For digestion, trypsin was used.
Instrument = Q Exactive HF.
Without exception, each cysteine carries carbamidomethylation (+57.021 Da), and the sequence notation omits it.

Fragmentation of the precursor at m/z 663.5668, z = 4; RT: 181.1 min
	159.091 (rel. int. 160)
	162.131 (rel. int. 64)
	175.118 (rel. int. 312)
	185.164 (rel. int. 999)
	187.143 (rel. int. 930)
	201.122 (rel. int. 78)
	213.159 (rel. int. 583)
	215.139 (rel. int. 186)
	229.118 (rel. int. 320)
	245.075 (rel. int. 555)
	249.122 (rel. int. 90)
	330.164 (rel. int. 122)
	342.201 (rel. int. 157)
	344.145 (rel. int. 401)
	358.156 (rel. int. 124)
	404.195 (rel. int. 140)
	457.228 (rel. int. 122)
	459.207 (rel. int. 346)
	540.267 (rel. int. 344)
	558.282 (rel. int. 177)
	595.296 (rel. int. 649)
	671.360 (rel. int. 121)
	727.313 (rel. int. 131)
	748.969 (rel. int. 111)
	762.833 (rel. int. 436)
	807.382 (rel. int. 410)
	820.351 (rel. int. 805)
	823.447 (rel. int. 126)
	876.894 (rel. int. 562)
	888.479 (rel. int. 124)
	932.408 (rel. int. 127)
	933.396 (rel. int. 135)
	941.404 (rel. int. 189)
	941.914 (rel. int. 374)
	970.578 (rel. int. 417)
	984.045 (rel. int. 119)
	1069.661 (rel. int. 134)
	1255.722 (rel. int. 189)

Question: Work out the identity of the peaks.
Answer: 175.118 (y1); 185.164 (int. VL-CO); 187.143 (a2); 201.122 (int. ID-CO); 213.159 (int. VL); 215.139 (b2); 229.118 (int. ID); 245.075 (int. DE); 330.164 (b3); 342.201 (int. EVL); 344.145 (int. DEV); 404.195 (y6++); 457.228 (int. IDEV); 459.207 (b4); 540.267 (b5-H2O); 558.282 (b5); 595.296 (y4); 671.360 (b6); 727.313 (y11++); 762.833 (y12++); 807.382 (y6); 820.351 (y13++); 876.894 (y14++); 932.408 (y15-H2O++); 941.404 (y15++)

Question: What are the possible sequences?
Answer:
* TIDEVLVEIDACRSENPDCFIR: 99%

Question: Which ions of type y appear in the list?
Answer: y1, y4, y6, y11, y12, y13, y14 and y15.

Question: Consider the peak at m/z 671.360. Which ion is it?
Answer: The signal at m/z 671.360 corresponds to b6, namely the first 6 residues (TIDEVL), charge 1+.

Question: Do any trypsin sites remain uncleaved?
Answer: 1: after R13.

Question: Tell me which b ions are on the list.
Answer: b2, b3, b4, b5 and b6.